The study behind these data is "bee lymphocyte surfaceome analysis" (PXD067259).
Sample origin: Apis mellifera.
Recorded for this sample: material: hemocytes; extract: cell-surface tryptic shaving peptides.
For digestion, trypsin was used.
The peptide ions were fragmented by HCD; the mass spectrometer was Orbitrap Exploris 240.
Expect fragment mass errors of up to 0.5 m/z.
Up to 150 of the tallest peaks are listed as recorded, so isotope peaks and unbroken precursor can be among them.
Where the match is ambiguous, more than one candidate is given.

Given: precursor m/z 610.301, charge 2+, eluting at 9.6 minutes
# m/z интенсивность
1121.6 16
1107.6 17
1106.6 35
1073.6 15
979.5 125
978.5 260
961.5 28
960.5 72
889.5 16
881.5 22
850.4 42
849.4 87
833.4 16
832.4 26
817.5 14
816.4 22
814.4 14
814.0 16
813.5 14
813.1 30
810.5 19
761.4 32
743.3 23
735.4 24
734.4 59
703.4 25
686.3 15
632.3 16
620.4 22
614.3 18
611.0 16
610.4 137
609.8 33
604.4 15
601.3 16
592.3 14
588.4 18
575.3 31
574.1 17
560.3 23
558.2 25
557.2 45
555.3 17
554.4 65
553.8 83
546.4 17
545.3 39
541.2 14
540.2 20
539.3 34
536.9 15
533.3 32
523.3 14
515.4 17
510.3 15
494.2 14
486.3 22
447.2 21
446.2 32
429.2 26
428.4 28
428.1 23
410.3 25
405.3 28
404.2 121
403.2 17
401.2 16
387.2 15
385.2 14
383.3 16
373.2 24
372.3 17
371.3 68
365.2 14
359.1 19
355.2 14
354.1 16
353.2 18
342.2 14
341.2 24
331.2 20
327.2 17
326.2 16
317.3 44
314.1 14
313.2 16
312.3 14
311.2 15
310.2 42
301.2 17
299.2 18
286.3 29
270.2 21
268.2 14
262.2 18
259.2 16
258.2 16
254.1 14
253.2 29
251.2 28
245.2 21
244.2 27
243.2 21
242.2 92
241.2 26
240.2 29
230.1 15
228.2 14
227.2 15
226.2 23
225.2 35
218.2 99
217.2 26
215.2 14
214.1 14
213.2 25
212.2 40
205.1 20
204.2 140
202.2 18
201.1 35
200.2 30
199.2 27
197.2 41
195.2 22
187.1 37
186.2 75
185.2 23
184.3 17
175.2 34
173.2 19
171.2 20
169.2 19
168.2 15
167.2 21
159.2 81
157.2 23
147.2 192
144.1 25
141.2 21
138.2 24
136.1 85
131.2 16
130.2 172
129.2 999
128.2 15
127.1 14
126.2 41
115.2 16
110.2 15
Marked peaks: 147.2 y1 +K, 218.2 y2 +A, 404.2 y3 +W, 533.3 y4 +E, 620.4 y5 +S, 734.4 y6 +N, 849.4 y7 +D, 978.5 y8 +E, 1106.6 y9 +K, 553.8 y9++, 242.2 b2 +LK, 371.3 b3 +E, 486.3 b4 +D, 816.4 b7 +NSE, 129.2 y1-H2O, 200.2 y2-H2O, 832.4 y7-NH3, 960.5 y8-H2O, 225.2 b2-NH3, 159.2 imm(W), 372.3 b3 iso1, 405.3 y3 iso1, 735.4 y6 iso1, 817.5 b7 iso1, 833.4 y7-NH3 iso1, 850.4 y7 iso1, 979.5 y8 iso1, 1107.6 y9 iso1
Proposed sequence: LKEDNSEWAK [99%]
Modifications: none | Calculated monoisotopic mass: 1218.5881 Da | Explained intensity: 46% | Source protein: 3-hydroxyisobutyryl-CoA hydrolase, mitochondrial (412796, A0A7M7GYA0) | Organism: Apis mellifera